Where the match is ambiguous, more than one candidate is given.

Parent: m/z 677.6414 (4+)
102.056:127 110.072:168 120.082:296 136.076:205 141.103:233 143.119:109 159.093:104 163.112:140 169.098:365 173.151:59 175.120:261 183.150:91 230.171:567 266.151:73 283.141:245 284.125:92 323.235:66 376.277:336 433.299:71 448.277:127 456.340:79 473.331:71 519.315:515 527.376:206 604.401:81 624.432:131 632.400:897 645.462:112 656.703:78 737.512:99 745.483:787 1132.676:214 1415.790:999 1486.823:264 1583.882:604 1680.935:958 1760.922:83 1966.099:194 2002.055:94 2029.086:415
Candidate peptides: {"(+229.16)-FAALLPANPPAPADAAMVDK(+229.16)LR": "near certain"}
Modified residues: a TMT 6/10/11-plex tag on the N-terminus and a TMT 6/10/11-plex tag on K20; Theoretical neutral mass: 2706.5297 Da; Precursor mass error: +2.5 ppm; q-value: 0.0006; Organism: Cupriavidus necator; Precursor neutral mass: 2706.536 Da; Residues the ladder does not order: F1-A2, P6-N8, P12-D14, A15-D19, K20-L21
Labelled peaks: 120.082 (immonium F); 141.103 (internal-PA-CO); 169.098 (internal-PA); 175.120 (y1); 230.171 (cleaved tag); 266.151 (internal-PPA); 283.141 (internal-PAN); 284.125 (internal-PAD); 323.235 (y3^2); 448.277 (b2); 519.315 (b3); 604.401 (a4); 632.400 (b4); 645.462 (y3); 745.483 (b5); 1132.676 (y8); 1415.790 (y11); 1486.823 (y12); 1583.882 (y13); 1680.935 (y14)

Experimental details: The biological source of the sample is Cupriavidus necator H16. The sample: strain: H16; material: cells. Proteolysis: trypsin. Data were collected on Q Exactive. The software merged each recognised isotope cluster into one peak at charge 1.